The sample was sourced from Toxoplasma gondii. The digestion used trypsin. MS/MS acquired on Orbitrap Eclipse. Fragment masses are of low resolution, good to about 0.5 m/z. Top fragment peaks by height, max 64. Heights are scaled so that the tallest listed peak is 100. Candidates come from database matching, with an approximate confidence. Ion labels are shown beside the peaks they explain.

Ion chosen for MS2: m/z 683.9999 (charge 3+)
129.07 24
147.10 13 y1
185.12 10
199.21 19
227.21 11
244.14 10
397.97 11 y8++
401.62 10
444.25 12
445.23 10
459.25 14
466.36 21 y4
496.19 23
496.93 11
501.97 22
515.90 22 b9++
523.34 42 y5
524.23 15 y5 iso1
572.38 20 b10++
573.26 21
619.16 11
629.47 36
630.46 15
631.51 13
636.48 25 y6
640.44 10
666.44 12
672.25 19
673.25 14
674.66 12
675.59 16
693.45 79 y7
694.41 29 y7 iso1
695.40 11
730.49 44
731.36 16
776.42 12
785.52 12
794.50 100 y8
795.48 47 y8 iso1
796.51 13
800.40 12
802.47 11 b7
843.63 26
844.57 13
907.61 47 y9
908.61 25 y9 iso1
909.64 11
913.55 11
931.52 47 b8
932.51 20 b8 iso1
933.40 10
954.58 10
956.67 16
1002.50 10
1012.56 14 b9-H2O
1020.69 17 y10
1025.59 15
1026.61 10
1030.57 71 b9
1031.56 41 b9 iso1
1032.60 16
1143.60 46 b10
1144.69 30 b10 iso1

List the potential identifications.
DDKPAC[+57.0215]DEVIITGLGM[+15.9949]ATK
Chance of being right: 99%

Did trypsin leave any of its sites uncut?
No missed cleavages.

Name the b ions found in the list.
b7, b8, b9 and b10.

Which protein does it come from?
Alba 2 (TGME49_218820, A0A125YFQ8), residues 58 to 76.

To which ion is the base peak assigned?
mz=794.50; ion=y8; description=the last 8 residues (TGLGMATK), charge 1+